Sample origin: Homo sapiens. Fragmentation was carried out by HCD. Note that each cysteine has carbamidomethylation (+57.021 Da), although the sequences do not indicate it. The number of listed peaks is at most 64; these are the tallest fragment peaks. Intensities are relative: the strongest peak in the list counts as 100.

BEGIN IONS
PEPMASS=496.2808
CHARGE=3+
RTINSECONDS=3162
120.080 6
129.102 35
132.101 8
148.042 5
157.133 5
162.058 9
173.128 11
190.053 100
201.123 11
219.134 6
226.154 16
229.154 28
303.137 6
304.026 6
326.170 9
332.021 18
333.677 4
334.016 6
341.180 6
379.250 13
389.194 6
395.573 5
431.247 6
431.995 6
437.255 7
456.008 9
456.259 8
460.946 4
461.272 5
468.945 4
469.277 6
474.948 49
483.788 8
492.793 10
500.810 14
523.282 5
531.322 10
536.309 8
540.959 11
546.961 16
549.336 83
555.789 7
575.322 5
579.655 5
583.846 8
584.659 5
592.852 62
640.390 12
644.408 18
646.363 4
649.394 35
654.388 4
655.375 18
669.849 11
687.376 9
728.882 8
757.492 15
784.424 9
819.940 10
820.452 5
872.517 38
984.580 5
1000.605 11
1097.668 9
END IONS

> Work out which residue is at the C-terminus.
Residue: leucine or isoleucine (L/I).

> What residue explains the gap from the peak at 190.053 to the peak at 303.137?
Taking the difference yields 113.084, in agreement with leucine or isoleucine (L/I), residue mass 113.084.

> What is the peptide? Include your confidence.
- [+42.0106]-M[+15.9949]LSPKDILRKDL, firm

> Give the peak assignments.
132.101: y(1), 162.058: a(1), 173.128: int. LS-CO, 190.053: b(1), 201.123: int. LS, 226.154: int. PK, 303.137: b(2), 326.170: b(3)-CH4SO, 341.180: int. PKD, 379.250: y(6)(2+), 395.573: y(10)(3+), 474.948: prec-CH4SO(3+), 500.810: y(8)(2+), 531.322: y(4), 549.336: y(9)(2+), 583.846: y(10)-H2O(2+), 592.852: y(10)(2+), 640.390: y(11)-H2O(2+), 644.408: y(5), 649.394: y(11)(2+), 757.492: y(6), 872.517: y(7), 1000.605: y(8), 1097.668: y(9)